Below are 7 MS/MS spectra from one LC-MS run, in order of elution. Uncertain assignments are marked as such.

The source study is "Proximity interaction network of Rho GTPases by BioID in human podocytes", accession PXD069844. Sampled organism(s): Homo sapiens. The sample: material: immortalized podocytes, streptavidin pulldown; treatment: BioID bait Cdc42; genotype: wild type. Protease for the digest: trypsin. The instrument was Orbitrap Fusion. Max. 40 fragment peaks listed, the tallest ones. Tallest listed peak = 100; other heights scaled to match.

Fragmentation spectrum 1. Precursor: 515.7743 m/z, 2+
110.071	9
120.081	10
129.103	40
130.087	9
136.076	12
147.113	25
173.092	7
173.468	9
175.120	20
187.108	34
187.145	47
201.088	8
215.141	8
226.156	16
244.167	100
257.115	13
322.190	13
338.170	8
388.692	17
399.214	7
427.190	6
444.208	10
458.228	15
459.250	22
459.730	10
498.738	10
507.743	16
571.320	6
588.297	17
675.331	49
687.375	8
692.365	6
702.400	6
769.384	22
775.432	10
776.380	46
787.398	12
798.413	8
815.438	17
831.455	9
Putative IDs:
  [Formyl]-TQSLPVTEK (long shot, 25%)
Assignments: 129.10 y1-H2O, 130.09 y1-NH3, 147.11 y1, 458.23 b4, 459.25 y4-NH3

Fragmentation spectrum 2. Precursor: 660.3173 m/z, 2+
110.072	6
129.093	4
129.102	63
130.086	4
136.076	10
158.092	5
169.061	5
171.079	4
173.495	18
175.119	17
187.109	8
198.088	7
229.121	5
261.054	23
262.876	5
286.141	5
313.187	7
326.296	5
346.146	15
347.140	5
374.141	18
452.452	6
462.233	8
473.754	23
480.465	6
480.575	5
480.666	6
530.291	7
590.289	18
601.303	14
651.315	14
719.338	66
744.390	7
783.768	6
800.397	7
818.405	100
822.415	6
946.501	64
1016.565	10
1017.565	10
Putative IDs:
  [Formyl]-C[Carboxymethyl]AIKVEQSAER (very likely, 90%)
PTMs: formylation on the N-terminus and carboxymethylation on C1; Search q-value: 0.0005; Residues the ladder does not order: C1-A2, S8-E10
Assignments: 158.09 y1-NH3, 175.12 y1, 229.12 int. VE, 261.05 b2, 346.15 a3, 374.14 b3, 462.23 y4, 473.75 y8++, 530.29 y9++, 590.29 y5, 601.30 b5, 651.32 precursor-H2O++, 719.34 y6, 800.40 y7-H2O, 818.41 y7, 946.50 y8

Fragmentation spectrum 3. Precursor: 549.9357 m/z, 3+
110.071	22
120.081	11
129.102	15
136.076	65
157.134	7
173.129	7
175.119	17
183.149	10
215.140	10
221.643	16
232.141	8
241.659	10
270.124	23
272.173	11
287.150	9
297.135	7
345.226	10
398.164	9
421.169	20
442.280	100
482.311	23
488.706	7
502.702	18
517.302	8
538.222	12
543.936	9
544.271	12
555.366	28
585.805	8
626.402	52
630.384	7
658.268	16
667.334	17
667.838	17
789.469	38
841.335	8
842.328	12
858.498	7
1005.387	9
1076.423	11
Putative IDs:
  QWYES[Formyl]HYALPLGR (very likely, 85%)
PTMs: formylation on S5; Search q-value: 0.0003; Source protein: Small ribosomal subunit protein eS8 (RPS8, P62241); Residues the ladder does not order: Q1-W2, E4-H6
Assignments: 110.07 imm(H), 136.08 imm(Y), 175.12 y1, 221.64 y4++, 232.14 y2, 287.15 a2, 297.14 b2-H2O, 345.23 y3, 421.17 b6-H2O++, 442.28 y4, 502.70 b7-H2O++, 538.22 b8-H2O++, 543.94 precursor-H2O+++, 544.27 precursor-H2O+++ isotope, 555.37 y5, 585.81 y10++, 626.40 y6, 667.33 y11++, 667.84 y11++ isotope, 789.47 y7, 841.34 b6-H2O, 1005.39 b7-NH3, 1076.42 b8-NH3

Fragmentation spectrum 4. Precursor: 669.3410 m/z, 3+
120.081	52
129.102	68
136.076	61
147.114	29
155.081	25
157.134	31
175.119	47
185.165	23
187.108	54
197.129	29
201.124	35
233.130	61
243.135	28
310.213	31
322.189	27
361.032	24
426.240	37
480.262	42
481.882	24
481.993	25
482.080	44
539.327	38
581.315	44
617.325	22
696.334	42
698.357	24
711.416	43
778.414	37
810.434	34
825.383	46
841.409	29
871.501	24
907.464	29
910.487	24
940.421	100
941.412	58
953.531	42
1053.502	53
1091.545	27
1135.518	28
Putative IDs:
  K[Carboxymethyl]VPGVTAIELDEDTGTFR (likely, 65%)
Assignments: 120.08 imm(F), 175.12 y1, 322.19 y2, 426.24 int. PGVTA, 480.26 y4, 539.33 b5, 581.32 y5, 696.33 y6, 711.42 b7, 825.38 y7, 907.46 b17-H2O++, 940.42 y8, 953.53 b9, 1053.50 y9

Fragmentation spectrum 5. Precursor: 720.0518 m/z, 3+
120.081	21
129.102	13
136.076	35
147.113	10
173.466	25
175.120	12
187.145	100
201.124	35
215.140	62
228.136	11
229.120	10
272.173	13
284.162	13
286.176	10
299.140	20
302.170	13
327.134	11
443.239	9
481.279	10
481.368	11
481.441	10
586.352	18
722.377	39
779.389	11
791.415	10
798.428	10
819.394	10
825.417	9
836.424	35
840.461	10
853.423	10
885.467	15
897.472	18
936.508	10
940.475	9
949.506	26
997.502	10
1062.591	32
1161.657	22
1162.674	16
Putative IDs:
  TLASAGGPDNLVLLNPEK[Carboxymethyl]YK (long shot, 35%)
Assignments: 129.10 y1-H2O, 136.08 imm(Y), 147.11 y1, 187.15 a2, 215.14 b2, 228.14 int. NL, 286.18 b3, 327.13 int. PDN, 722.38 y5, 819.39 y6-NH3, 836.42 y6, 949.51 y7, 997.50 b11, 1062.59 y8, 1161.66 y9

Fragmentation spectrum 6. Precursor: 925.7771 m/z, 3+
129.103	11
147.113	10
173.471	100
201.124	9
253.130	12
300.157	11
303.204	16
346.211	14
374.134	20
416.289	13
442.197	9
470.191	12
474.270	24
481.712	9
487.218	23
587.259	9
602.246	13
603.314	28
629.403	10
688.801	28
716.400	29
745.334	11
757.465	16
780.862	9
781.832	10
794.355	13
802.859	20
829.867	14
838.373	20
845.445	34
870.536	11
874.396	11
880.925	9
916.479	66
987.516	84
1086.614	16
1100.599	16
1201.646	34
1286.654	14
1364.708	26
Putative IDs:
  [Formyl]-NKSEDSTKDDIDLDALAAEIEGAGAAK (very likely, 90%)
PTMs: formylation on the N-terminus; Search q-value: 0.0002; Source protein: Eukaryotic translation initiation factor 5B (EIF5B, O60841); Residues the ladder does not order: N1-E4, S6-D12, G22-A23, G24-A26
Assignments: 129.10 y1-H2O, 147.11 y1, 201.12 y2-NH3, 253.13 b2-H2O, 300.16 int. LDA, 346.21 y4, 470.19 b4-NH3, 474.27 y6, 487.22 b4, 602.25 b5, 603.31 y7, 688.80 b12++, 716.40 y8, 745.33 b13++, 802.86 b14++, 829.87 b15-NH3++, 838.37 b15++, 845.45 y9, 916.48 y10, 987.52 y11, 1100.60 y12, 1286.65 y14

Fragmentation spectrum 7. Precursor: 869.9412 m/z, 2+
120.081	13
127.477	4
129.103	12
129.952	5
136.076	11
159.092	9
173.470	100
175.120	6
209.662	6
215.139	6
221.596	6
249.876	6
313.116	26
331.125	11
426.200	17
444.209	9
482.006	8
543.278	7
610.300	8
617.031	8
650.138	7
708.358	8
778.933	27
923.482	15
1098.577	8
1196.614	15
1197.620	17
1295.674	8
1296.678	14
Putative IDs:
  [Formyl]-SQSIVSSVFSEAWKR (long shot, 35%)
Assignments: 120.08 imm(F), 159.09 imm(W), 175.12 y1, 313.12 b3-H2O, 331.13 b3, 426.20 b4-H2O, 444.21 b4, 543.28 b5, 923.48 y7, 1196.61 y10, 1197.62 y10 isotope, 1295.67 y11